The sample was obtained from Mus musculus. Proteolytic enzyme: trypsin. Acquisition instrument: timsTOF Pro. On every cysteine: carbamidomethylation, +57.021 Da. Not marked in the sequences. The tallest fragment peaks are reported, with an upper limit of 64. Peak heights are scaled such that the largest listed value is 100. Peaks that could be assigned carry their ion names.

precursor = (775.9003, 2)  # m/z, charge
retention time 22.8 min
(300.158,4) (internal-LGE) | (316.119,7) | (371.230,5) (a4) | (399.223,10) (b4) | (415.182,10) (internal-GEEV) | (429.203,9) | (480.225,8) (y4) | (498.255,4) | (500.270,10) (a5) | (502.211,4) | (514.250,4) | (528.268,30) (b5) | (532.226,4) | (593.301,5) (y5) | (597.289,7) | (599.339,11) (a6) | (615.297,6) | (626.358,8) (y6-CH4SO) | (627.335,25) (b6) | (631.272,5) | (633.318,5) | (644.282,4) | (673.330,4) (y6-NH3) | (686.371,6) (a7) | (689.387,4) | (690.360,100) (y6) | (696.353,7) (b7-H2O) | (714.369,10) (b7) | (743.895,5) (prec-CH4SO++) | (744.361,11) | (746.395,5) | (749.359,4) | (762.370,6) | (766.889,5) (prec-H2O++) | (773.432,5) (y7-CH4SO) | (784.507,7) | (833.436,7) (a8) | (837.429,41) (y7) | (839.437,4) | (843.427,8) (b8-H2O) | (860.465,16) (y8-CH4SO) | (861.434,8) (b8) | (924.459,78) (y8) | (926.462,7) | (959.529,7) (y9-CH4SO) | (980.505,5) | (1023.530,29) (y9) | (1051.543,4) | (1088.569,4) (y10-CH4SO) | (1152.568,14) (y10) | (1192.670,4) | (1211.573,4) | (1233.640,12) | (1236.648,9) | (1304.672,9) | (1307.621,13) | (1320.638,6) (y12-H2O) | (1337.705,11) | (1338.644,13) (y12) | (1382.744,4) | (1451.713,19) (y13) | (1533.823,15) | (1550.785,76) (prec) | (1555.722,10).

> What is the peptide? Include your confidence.
VLGEEVSFPLTM(+15.99)GR
Reliability: 99%

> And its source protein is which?
cGMP-dependent 3',5'-cyclic phosphodiesterase (Pde2a, Q922S4), residues 277 to 290 (not unique: other genes encoding it, 1).

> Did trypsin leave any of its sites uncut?
There are none.